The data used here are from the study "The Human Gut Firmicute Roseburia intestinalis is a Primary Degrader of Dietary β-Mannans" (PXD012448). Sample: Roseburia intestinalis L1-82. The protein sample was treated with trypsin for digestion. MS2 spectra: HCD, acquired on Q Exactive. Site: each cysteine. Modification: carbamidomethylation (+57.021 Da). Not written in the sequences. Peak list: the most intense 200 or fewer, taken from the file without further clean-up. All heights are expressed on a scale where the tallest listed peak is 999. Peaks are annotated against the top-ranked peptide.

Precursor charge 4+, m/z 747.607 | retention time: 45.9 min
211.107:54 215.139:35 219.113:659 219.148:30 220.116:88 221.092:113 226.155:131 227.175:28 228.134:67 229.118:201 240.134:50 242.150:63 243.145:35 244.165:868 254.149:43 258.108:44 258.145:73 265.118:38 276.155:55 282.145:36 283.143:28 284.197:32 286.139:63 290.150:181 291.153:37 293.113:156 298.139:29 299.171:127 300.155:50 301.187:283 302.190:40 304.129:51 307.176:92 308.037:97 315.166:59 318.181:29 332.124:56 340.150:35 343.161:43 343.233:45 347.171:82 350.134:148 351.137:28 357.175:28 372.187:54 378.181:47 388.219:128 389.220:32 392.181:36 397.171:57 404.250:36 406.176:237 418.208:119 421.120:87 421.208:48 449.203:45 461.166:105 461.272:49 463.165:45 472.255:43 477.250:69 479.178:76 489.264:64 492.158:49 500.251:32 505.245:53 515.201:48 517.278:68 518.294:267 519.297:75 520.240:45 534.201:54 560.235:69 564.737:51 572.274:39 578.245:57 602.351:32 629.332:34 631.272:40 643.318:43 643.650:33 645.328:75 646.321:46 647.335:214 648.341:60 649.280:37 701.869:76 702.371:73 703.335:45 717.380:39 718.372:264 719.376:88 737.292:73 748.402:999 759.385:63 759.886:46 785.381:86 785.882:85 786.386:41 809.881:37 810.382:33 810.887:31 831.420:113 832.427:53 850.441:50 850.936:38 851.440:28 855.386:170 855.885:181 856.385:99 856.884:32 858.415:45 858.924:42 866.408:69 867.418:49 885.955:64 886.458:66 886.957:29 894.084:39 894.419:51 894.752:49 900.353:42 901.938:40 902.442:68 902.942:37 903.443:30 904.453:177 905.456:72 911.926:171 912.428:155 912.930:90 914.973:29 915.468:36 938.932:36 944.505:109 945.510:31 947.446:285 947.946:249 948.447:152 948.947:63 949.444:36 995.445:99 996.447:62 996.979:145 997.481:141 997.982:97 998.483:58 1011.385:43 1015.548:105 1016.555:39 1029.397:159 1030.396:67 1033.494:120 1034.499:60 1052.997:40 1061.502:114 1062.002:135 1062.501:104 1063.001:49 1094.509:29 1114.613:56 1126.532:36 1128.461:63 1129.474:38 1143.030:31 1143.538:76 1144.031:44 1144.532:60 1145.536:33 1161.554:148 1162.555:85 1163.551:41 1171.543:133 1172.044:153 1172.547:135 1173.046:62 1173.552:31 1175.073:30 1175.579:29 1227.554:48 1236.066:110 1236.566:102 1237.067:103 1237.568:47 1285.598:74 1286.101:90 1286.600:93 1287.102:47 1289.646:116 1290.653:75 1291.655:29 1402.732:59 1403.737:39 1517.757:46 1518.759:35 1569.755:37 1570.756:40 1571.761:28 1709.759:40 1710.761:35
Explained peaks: nothing assigned
Proposed peptides: no confident match
Neutral mass: 2986.399 Da